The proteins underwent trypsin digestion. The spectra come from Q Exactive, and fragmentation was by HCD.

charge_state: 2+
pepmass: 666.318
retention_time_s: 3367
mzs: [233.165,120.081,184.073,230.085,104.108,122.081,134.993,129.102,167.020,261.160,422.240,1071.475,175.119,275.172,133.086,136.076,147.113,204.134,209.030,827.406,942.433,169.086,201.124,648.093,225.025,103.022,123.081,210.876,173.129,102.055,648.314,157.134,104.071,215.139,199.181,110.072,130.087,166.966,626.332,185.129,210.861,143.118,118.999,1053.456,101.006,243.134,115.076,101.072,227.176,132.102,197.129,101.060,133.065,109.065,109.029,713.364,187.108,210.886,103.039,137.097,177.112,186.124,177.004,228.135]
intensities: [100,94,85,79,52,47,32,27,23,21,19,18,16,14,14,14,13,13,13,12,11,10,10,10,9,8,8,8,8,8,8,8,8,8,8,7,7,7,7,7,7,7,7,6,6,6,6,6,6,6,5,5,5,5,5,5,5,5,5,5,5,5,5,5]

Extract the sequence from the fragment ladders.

Since the precursor at m/z 666.318 has charge 2+, its neutral mass is 1330.621 Da.

y fragments, read from the C-terminus, starting with one water and one proton (19.018):
y1 147.113: +128.095 = K
y2 204.134: +57.021 = G
y3 275.172: +71.038 = A
y4 422.240: +147.068 = F
y6 626.332: +204.092 = tentatively F + G, order unknown
y7 713.364: +87.032 = S
y? 827.406: +114.042 = perhaps N, or G + G
y? 942.433: +115.027 = D
y? 1071.475: +129.042 = E
What is left from the last y ion to MH+: 260.15 = tentatively F + L/I, order unknown

So far the sequence reads <gap 260.15>ED<gap 114.042>S<gap 204.092>FAGK, with masses in place of the unread parts.

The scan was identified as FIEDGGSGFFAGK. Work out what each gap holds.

260.15 = FI (calculated 260.152)
114.042 = GG (calculated 114.043)
204.092 = GF (calculated 204.090)
Whole peptide: calculated 1330.619 Da, measured 1330.621.

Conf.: 0.99
Annotation: a2 233.165, imm(F) 120.081, y1-H2O 129.102, b2 261.160, y4 422.240, y11 1071.475, y3 275.172, y1 147.113, y2 204.134, y9 827.406, y10 942.433, imm(E) 102.055, y1-NH3 130.087, y6 626.332, y11-H2O 1053.456, y7 713.364, y2-NH3 187.108, y2-H2O 186.124